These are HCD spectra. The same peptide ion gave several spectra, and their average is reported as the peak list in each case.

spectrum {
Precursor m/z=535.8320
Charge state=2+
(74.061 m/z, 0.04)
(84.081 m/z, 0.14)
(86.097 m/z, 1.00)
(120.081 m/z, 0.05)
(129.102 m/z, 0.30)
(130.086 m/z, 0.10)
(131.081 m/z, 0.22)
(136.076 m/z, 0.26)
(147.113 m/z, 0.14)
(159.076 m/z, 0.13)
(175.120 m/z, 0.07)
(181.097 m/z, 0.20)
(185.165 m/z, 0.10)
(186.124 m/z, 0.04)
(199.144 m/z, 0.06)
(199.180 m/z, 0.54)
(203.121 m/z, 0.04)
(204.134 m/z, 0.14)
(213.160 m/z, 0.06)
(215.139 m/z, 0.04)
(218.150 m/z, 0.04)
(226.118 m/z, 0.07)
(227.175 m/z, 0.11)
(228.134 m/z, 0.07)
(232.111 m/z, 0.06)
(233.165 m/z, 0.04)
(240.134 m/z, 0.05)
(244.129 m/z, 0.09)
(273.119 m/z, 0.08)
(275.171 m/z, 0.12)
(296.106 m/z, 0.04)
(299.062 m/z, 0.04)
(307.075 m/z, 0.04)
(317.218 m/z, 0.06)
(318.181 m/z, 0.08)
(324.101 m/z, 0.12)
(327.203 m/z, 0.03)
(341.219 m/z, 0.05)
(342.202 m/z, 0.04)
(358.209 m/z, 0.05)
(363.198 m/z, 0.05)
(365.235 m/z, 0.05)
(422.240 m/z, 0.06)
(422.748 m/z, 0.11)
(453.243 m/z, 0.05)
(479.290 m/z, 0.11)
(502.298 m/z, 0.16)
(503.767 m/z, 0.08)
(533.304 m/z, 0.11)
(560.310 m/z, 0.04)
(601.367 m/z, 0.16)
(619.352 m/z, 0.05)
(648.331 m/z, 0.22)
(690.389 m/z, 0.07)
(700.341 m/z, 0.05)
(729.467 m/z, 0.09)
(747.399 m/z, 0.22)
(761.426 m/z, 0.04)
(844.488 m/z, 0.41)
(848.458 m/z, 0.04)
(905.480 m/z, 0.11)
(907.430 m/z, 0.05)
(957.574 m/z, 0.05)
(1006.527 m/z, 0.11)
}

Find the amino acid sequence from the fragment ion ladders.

The precursor's neutral mass is 1069.649 Da, given m/z 535.8320 and charge 2+.

y series, read from the C-terminus, beginning at water plus a proton (19.018):
y1 147.113: +128.095 = K
y2 204.134: +57.021 = G
y3 317.218: +113.084 = L/I
y5 502.298: +185.080 = perhaps A + N, or G + Q (order unknown)
y6 601.367: +99.069 = V
y7 729.467: +128.100 = K
y8 844.488: +115.021 = D
y9 957.574: +113.086 = L/I
MH+ exceeds the last y ion by 113.08, corresponding to L/I

The b series is read from the N-terminus and starts from a proton (1.007):
b2 227.175: +226.168 = possibly L/I + L/I
b3 342.202: +115.027 = D

Combined: LLDKV<gap 185.080>LGK. These steps give only the mass of each gap. Each L may be isoleucine.

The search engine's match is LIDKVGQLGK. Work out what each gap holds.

Gap 185.080 -> GQ (185.080)
Whole peptide: calculated 1069.650 Da, measured 1069.649.

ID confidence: 99%
Peak identities:
immonium K-NH3: 84.081
immonium L/I: 86.097
y1-H2O: 129.102
y1-NH3: 130.086
y1: 147.113
y2-H2O: 186.124
a2: 199.180
y2: 204.134
b2: 227.175
int. DK: 244.129
y3: 317.218
b3: 342.202
y7^2: 365.235
y8^2: 422.748
y9^2: 479.290
y5: 502.298
y6: 601.367
y7: 729.467
y8: 844.488
y9: 957.574